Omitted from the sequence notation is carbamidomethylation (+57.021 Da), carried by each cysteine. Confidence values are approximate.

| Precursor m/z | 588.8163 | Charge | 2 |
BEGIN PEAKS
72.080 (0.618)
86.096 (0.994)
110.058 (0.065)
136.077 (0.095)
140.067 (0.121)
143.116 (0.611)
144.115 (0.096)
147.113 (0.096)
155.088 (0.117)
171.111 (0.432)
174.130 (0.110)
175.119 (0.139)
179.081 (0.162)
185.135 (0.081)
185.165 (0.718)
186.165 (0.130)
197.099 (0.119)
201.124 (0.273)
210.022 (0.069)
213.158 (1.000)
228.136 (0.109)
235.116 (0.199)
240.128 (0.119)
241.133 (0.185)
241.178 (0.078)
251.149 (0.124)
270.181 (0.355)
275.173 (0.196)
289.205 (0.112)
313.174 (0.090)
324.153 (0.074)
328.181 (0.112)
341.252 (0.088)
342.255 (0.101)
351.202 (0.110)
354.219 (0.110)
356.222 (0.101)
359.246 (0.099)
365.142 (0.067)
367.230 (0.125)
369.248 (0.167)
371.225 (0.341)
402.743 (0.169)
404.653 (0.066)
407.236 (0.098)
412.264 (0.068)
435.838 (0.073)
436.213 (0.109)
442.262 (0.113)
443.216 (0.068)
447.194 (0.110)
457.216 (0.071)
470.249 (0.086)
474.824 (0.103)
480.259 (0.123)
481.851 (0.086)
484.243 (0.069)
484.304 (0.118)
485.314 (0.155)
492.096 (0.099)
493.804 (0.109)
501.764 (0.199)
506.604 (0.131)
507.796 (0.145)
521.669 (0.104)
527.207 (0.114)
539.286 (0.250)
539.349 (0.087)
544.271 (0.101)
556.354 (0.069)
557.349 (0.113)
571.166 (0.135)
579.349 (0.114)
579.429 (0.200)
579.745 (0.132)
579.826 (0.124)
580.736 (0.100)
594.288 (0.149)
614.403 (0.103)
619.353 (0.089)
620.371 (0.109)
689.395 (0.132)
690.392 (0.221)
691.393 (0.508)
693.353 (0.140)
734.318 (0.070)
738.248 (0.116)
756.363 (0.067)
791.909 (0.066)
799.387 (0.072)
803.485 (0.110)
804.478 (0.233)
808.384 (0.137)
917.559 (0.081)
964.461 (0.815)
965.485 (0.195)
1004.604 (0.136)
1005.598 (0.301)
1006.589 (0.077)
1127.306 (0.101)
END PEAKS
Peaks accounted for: y(1) +K (147.113), y(3) +GA (275.173), y(6) +N(deam)GF (594.288), y(7) +V (693.353), y(8) +D (808.384), y(10) +GV (964.461), y(11)(2+) +I (539.286), b(2) +VI (213.158), b(3) +G (270.181), b(4) +V (369.248), y(2)-NH3 (201.124), a(2) (185.165), a(4) (341.252), imm V (72.080), imm L/I (86.096)
Assignment: VIGVDVN(deam)GFGAK (95%)
Mods: deamidation on N7; Formula: C53H85N13O17; Bonds covered: 8 of 11; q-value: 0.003; Species: Haloferax mediterranei; Residues whose order the peaks leave open: N7-F9, G10-A11

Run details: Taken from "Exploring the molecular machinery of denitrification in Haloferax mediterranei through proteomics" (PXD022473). Species sampled: Haloferax mediterranei ATCC 33500. Experimental condition: strain: R-4 (ATCC 33500); material: membrane fraction (detergent micelles); genotype: wild type; treatment: anaerobic with 50 mM nitrate (denitrifying); time: 6 days anaerobic incubation; medium: 20% salt water with 0.5% yeast extract; extract: Triton X-100 solubilised membrane proteins; method: reversed-phase peptide LC, positive ESI QTOF, Auto MS/MS. Protein cleavage by trypsin. Spectra were acquired by CID fragmentation.